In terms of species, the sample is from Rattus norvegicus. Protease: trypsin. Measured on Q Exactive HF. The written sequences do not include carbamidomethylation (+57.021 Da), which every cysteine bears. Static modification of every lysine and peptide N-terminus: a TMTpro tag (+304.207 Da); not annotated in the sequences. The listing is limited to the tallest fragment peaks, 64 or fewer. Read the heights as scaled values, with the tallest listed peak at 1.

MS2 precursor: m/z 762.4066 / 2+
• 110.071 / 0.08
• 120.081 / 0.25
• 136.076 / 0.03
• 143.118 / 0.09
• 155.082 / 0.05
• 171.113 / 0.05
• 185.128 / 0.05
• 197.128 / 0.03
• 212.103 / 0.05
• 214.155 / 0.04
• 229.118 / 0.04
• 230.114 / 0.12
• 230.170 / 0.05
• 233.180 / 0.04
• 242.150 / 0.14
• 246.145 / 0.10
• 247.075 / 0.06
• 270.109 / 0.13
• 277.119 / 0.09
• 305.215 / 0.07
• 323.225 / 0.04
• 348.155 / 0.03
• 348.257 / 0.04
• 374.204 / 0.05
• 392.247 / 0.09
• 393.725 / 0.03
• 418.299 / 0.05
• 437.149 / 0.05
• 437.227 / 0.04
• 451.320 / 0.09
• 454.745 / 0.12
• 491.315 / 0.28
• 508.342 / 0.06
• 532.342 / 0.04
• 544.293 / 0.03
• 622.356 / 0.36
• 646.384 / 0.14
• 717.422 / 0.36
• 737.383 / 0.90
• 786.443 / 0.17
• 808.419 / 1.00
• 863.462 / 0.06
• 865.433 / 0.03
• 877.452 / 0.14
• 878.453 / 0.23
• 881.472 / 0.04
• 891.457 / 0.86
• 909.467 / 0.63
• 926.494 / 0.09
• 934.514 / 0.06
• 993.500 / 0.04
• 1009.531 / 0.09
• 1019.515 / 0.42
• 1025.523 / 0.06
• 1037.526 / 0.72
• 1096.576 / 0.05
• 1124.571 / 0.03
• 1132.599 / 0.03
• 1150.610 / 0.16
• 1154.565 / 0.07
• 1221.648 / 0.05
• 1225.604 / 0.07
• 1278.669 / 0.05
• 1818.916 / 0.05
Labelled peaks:
246.145,y2
374.204,y4
392.247,b1
491.315,b2
622.356,b3
737.383,b4
808.419,b5
909.467,b6
1037.526,b7
1150.610,b8
1221.648,b9
1278.669,b10
229.118,y2-NH3
891.457,b6-H2O
1019.515,b7-H2O
1132.599,b8-H2O
881.472,a6
1009.531,a7
143.118,int. GL-CO
171.113,int. GL
185.128,int. IA
212.103,int. TQ-H2O
214.155,int. QI-CO
230.114,int. TQ
242.150,int. QI
247.075,int. MD
305.215,tag ion
Assignment: SVMDATQIAGLN
Confidence: 99%
Mods: only the fixed ones
Molecular formula: C58[13C]7H111N15[15N]2O22S
Calculated monoisotopic mass: 1522.7986 Da
Precursor error: +0.0 ppm
Matched intensity: 68%
Backbone bonds with an ion: 10 of 11
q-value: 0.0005
Protein's organism: Rattus norvegicus
Neutral mass: 1522.799 Da
Termini: one end was not made by the enzyme
Residues whose order the peaks leave open: L11-N12